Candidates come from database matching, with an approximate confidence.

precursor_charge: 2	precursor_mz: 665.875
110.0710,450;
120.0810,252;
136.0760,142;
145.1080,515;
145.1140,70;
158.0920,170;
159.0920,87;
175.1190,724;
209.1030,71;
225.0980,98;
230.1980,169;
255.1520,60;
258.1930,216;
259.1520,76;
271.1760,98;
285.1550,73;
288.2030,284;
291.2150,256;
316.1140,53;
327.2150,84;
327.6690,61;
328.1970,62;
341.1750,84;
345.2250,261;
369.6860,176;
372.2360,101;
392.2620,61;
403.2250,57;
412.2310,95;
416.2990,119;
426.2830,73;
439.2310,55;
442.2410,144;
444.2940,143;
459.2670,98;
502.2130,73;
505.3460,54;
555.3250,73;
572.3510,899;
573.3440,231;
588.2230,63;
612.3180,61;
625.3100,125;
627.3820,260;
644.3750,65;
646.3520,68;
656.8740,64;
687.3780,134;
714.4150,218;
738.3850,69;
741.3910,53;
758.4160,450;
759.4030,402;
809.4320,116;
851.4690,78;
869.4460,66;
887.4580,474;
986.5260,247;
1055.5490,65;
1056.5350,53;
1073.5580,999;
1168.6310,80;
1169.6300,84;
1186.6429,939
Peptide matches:
  (+144.10)-LSVEADINGLR	99%
Elemental formula: C54[13C]3H99N16[15N]O19
Calculated monoisotopic mass: 1329.7374 Da
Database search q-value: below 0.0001
Neutral mass: 1329.735 Da
Assignments:
m/z 145.1080: tag ion
m/z 158.0920: y1-17
m/z 175.1190: y1
m/z 230.1980: a1
m/z 258.1930: b1
m/z 271.1760: y2-17
m/z 285.1550: ING internal
m/z 288.2030: y2
m/z 316.1140: EAD internal
m/z 327.2150: b2-18
m/z 328.1970: y3-17
m/z 345.2250: b2
m/z 416.2990: a3
m/z 426.2830: b3-18
m/z 442.2410: y4-17
m/z 444.2940: b3
m/z 459.2670: y4
m/z 555.3250: b4-18
m/z 572.3510: y5
m/z 644.3750: b5
m/z 656.8740: precursor-18(2+)
m/z 687.3780: y6
m/z 741.3910: b6-18
m/z 758.4160: y7
m/z 759.4030: b6
m/z 869.4460: y8-18
m/z 887.4580: y8
m/z 986.5260: b8
m/z 1055.5490: y10-18
m/z 1056.5350: y10-17
m/z 1073.5580: y10

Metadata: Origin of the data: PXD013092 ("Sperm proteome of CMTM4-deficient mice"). The origin of the sample is Mus musculus. Sample details: material: sperm; itraq mix: Cmtm4 knockout and wild type. Digested with trypsin. MS/MS acquired on Q Exactive.